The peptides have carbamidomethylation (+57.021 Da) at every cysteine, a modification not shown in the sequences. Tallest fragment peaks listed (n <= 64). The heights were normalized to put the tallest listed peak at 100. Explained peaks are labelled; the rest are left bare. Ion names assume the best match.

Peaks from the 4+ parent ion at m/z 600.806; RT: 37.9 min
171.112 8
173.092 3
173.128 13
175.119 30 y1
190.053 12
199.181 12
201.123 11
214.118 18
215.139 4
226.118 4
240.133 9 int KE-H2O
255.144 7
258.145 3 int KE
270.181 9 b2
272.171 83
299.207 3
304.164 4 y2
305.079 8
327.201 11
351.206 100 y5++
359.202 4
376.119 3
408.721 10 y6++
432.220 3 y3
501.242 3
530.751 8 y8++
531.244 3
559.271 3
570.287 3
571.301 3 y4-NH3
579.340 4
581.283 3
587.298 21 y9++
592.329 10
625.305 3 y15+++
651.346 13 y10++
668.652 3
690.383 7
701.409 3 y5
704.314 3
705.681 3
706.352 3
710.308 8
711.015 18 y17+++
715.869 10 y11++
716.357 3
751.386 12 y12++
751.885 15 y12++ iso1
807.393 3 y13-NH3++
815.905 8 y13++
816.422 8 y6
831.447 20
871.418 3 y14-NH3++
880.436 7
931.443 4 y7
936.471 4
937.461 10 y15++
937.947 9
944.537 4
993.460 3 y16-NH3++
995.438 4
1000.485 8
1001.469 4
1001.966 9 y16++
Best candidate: [Carbamyl]-LIKEDQEAEKLEDDIRQER (confident, 99%)
PTMs: carbamylation on the N-terminus

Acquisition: organism=Homo sapiens. The enzyme used for digestion was trypsin. The experiment used HCD for fragmentation.